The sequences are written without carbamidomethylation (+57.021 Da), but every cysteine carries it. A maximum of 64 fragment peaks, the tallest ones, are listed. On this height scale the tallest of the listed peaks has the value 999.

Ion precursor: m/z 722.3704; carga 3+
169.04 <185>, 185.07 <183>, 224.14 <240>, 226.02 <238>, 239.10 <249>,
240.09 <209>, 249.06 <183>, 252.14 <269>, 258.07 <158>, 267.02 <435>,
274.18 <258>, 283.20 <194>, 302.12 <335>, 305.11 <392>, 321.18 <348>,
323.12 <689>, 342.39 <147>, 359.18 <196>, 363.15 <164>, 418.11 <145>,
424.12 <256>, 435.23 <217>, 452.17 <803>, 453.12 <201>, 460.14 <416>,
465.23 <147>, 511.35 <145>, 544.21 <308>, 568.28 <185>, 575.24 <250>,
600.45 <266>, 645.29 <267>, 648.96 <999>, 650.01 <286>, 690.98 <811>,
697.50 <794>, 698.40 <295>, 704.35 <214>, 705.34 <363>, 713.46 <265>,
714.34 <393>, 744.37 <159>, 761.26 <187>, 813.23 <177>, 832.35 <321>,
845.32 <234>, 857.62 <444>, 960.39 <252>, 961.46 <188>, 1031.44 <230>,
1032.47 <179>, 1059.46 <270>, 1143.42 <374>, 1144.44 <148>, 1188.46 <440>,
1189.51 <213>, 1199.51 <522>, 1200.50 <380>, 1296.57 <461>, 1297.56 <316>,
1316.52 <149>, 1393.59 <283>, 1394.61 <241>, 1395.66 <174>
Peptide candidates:
1. GQHEPSK[+8.0142]PPPAGETVTGGFGAK[+8.0142] (near certain)
Elemental formula: C82[13C]12H145N23[15N]4O31 | Intensity explained: 46% | Protein match: Coiled-coil domain-containing protein 86 (CCDC86, Q9H6F5) | Location: 191-212 | Taxon: Homo sapiens | Residues the ladder does not order: G1-E4, P5-K7, P10-A11, G12-E13, G17-F19, A21-K22
Fragment assignments:
- 648.96: y14++
- 452.17: b4
- 697.50: y15++
- 323.12: b3 or y7++
- 1199.51: y13
- 1296.57: y14
- 857.62: y18++
- 1200.50: y13 isotope
- 1297.56: y14 isotope
- 544.21: y6
- 1393.59: y15
- 645.29: y7
- 600.45: y13++
- 424.12: a4
- 1394.61: y15 isotope
- 226.02: y2
- 845.32: y9
- 1031.44: y11
- 453.12: b4 isotope
- 283.20: y3
- 761.26: b15++
- 169.04: b2-NH3
- 568.28: b11++
- 1032.47: y11 isotope
- 744.37: y8

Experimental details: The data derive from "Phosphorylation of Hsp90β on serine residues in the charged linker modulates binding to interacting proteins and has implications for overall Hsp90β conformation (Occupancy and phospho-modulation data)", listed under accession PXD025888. Origin (species): Homo sapiens. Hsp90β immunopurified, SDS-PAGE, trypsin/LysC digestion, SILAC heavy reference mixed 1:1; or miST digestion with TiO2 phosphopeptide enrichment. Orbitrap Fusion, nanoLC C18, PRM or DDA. Spectra were acquired on Orbitrap Fusion. Fragment m/z values are accurate only to about 0.5.